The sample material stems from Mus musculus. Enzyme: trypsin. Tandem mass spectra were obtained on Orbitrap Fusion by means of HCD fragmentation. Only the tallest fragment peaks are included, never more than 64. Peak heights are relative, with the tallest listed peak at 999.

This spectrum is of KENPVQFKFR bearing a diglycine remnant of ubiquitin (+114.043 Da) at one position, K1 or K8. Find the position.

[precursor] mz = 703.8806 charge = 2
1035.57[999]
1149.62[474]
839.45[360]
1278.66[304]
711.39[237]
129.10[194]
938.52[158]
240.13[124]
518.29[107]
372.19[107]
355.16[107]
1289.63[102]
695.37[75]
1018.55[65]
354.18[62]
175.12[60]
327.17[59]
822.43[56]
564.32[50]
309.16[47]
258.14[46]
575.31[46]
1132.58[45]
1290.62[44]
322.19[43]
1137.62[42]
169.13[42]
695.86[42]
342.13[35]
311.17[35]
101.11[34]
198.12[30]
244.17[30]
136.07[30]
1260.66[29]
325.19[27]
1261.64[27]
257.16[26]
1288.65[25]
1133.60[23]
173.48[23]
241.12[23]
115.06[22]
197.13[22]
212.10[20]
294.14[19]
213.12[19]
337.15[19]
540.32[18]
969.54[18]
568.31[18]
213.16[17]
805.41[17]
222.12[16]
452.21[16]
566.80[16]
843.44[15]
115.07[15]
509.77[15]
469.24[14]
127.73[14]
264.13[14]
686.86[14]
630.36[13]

Modified at K8: KENPVQFK(+114.04)FR. Localization to K8 is in line with y5 at 839.45, y8 at 1149.62 and y9 at 1278.66; localization to K1 is not.

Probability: 99%
Annotation: a1 (101.11), int(PV-CO) (169.13), y1 (175.12), int(PV) (197.13), int(NP) (212.10), b2-H2O (240.13), b2-NH3 (241.12), b2 (258.14), int(NPV) (311.17), y2 (322.19), int(PVQ) (325.19), b3-H2O (354.18), b3-NH3 (355.16), b3 (372.19), b4-NH3 (452.21), b4 (469.24), y7-NH3(2+) (509.77), y7(2+) (518.29), a5 (540.32), y3 (564.32), y8-NH3(2+) (566.80), b5 (568.31), y8(2+) (575.31), precursor-NH3(2+) (695.37), y4 (711.39), y5-NH3 (822.43), y5 (839.45), b7 (843.44), y6 (938.52), y7-NH3 (1018.55), y7 (1035.57), y8-NH3 (1132.58), y8 (1149.62), y9-H2O (1260.66), y9-NH3 (1261.64), y9 (1278.66)